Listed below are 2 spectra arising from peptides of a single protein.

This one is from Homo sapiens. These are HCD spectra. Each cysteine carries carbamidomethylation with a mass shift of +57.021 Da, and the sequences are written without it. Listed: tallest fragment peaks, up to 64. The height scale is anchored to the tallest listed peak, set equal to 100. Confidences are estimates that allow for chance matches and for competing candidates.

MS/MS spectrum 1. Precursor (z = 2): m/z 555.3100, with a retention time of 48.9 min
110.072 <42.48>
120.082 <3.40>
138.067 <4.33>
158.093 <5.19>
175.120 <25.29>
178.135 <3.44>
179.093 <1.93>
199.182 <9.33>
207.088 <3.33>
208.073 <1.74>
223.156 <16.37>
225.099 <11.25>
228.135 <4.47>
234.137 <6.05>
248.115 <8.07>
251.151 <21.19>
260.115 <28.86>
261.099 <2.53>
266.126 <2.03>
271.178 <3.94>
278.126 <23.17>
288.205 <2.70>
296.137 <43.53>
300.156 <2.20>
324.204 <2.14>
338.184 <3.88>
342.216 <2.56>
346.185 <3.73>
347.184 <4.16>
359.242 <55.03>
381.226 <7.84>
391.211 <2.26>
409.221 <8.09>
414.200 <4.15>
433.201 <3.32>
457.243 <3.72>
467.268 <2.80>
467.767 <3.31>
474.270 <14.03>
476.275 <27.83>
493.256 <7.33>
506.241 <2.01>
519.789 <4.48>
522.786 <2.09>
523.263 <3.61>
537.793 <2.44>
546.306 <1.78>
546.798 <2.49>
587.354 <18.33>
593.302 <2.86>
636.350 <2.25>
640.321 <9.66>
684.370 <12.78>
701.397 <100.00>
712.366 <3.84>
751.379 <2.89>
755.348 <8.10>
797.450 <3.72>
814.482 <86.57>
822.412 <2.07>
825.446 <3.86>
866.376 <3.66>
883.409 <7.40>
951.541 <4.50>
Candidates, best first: {"ASHLNLDALR": 0.99}
Peak annotations:
110.072 <42.48> (immonium H)
120.082 <3.40> (?)
138.067 <4.33> (?)
158.093 <5.19> (y1-NH3)
175.120 <25.29> (y1)
178.135 <3.44> (?)
179.093 <1.93> (?)
199.182 <9.33> (?)
207.088 <3.33> (int. SH-H2O)
208.073 <1.74> (?)
223.156 <16.37> (int. HL-CO)
225.099 <11.25> (int. SH)
228.135 <4.47> (int. LN)
234.137 <6.05> (?)
248.115 <8.07> (?)
251.151 <21.19> (int. HL)
260.115 <28.86> (?)
261.099 <2.53> (?)
266.126 <2.03> (?)
271.178 <3.94> (y2-NH3)
278.126 <23.17> (b3-H2O)
288.205 <2.70> (y2)
296.137 <43.53> (b3)
300.156 <2.20> (int. LDA)
324.204 <2.14> (?)
338.184 <3.88> (int. SHL)
342.216 <2.56> (y3-NH3)
346.185 <3.73> (?)
347.184 <4.16> (?)
359.242 <55.03> (y3)
381.226 <7.84> (a4)
391.211 <2.26> (b4-H2O)
409.221 <8.09> (b4)
414.200 <4.15> (int. NLDA)
433.201 <3.32> (?)
457.243 <3.72> (y4-NH3)
467.268 <2.80> (y8-H2O 2+)
467.767 <3.31> (y8-H2O 2+ M+1)
474.270 <14.03> (y4)
476.275 <27.83> (y8 2+)
493.256 <7.33> (?)
506.241 <2.01> (b5-NH3)
519.789 <4.48> (y9 2+)
522.786 <2.09> (?)
523.263 <3.61> (b5)
537.793 <2.44> (?)
546.306 <1.78> (prec-H2O 2+)
546.798 <2.49> (prec-NH3 2+)
587.354 <18.33> (y5)
593.302 <2.86> (?)
636.350 <2.25> (b6)
640.321 <9.66> (?)
684.370 <12.78> (y6-NH3)
701.397 <100.00> (y6)
712.366 <3.84> (?)
751.379 <2.89> (b7)
755.348 <8.10> (?)
797.450 <3.72> (y7-NH3)
814.482 <86.57> (y7)
822.412 <2.07> (b8)
825.446 <3.86> (?)
866.376 <3.66> (?)
883.409 <7.40> (?)
951.541 <4.50> (y8)

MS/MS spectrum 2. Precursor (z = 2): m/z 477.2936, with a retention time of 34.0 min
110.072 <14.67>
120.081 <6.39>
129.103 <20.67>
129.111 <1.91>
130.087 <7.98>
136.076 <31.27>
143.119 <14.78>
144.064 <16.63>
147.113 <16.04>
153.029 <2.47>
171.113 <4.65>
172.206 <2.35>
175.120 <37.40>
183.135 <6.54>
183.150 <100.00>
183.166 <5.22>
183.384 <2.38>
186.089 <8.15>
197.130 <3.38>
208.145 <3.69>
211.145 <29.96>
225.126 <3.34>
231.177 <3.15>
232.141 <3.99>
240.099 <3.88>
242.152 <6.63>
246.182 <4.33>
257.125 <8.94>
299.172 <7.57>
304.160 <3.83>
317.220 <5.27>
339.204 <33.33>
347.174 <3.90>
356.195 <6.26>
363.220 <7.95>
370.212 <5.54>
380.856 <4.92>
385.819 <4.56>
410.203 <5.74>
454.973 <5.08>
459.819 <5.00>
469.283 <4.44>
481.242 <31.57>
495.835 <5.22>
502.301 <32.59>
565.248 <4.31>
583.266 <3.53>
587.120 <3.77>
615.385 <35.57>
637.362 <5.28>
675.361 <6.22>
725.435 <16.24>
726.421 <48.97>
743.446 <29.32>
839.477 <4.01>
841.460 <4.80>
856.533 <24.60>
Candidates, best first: {"PLQIGQAVK": 0.99}
Peak annotations:
110.072 <14.67> (?)
120.081 <6.39> (?)
129.103 <20.67> (y1-H2O)
129.111 <1.91> (?)
130.087 <7.98> (y1-NH3)
136.076 <31.27> (?)
143.119 <14.78> (int. IG-CO)
144.064 <16.63> (?)
147.113 <16.04> (y1)
153.029 <2.47> (?)
171.113 <4.65> (int. IG)
172.206 <2.35> (?)
175.120 <37.40> (?)
183.135 <6.54> (?)
183.150 <100.00> (a2)
183.166 <5.22> (?)
183.384 <2.38> (?)
186.089 <8.15> (int. GQ)
197.130 <3.38> (?)
208.145 <3.69> (?)
211.145 <29.96> (b2)
225.126 <3.34> (?)
231.177 <3.15> (?)
232.141 <3.99> (?)
240.099 <3.88> (?)
242.152 <6.63> (int. LQ)
246.182 <4.33> (y2)
257.125 <8.94> (int. GQA)
299.172 <7.57> (int. QIG)
304.160 <3.83> (?)
317.220 <5.27> (y3)
339.204 <33.33> (b3)
347.174 <3.90> (?)
356.195 <6.26> (int. GQAV)
363.220 <7.95> (?)
370.212 <5.54> (int. IGQA)
380.856 <4.92> (?)
385.819 <4.56> (?)
410.203 <5.74> (?)
454.973 <5.08> (?)
459.819 <5.00> (?)
469.283 <4.44> (?)
481.242 <31.57> (?)
495.835 <5.22> (?)
502.301 <32.59> (y5)
565.248 <4.31> (?)
583.266 <3.53> (?)
587.120 <3.77> (?)
615.385 <35.57> (y6)
637.362 <5.28> (?)
675.361 <6.22> (?)
725.435 <16.24> (?)
726.421 <48.97> (y7-NH3)
743.446 <29.32> (y7)
839.477 <4.01> (?)
841.460 <4.80> (?)
856.533 <24.60> (y8)

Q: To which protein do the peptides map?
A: E3 ubiquitin-protein ligase TRIM32 (TRIM32, Q13049).

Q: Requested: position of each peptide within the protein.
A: ASHLNLDALR (6-15), PLQIGQAVK (288-296).

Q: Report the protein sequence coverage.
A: They cover 3% of the protein, 19 of its 653 residues.